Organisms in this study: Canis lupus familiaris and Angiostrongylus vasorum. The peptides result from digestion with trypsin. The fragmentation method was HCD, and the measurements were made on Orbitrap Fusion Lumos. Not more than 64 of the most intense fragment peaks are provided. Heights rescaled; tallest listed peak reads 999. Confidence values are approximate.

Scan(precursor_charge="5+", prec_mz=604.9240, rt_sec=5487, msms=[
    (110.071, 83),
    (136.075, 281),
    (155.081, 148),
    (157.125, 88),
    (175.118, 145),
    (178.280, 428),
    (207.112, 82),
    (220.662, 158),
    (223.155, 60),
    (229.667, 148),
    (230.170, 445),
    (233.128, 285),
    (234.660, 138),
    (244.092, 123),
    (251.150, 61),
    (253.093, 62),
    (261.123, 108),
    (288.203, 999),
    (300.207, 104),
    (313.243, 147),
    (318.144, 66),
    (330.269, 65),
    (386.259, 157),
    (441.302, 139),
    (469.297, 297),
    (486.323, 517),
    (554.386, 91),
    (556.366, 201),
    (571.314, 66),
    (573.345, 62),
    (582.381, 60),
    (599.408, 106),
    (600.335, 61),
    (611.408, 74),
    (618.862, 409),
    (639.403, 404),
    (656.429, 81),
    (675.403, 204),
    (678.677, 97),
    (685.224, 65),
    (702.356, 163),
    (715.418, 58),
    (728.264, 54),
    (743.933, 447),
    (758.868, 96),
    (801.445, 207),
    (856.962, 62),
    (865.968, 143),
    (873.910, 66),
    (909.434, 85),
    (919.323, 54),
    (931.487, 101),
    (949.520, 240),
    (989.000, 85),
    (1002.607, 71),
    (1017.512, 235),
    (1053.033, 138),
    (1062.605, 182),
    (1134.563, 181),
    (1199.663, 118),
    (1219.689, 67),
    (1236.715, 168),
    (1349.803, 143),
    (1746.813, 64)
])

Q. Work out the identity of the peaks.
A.
mz,ion
288.203,y2
486.323,b2
743.933,y10^2
230.170,intact tag
618.862,y8^2
639.403,b4-NH3
469.297,b2-NH3
233.128,internal PY-CO
136.075,immonium Y
1017.512,y15^2
801.445,y11^2
675.403,y9^2
1134.563,y17^2
1236.715,y8
702.356,y16^3
155.081,internal GP
175.118,y1
1349.803,y9
865.968,y12^2
1053.033,y16^2
234.660,b2-H2O^2
244.092,internal AGD
261.123,internal PY
599.408,b3
300.207,b3^2
931.487,y13^2
678.677,y15^3
758.868,b12-H2O^2
989.000,y14^2
110.071,immonium H
656.429,b4
1002.607,y6
1219.689,y8-NH3
571.314,b9-H2O^2
318.144,internal GPY
253.093,internal DH
856.962,y12-H2O^2
251.150,internal HL
223.155,internal HL-CO
582.381,b3-NH3
715.418,internal LEK[TMT6plex]D

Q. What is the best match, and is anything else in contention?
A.
- QK[TMT6plex]LGPYAGDMEDHLSFLEK[TMT6plex]DLR | 99%

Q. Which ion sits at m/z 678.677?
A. m/z 678.677 is y15^3: the last 15 residues (GDMEDHLSFLEKDLR), charge 3+.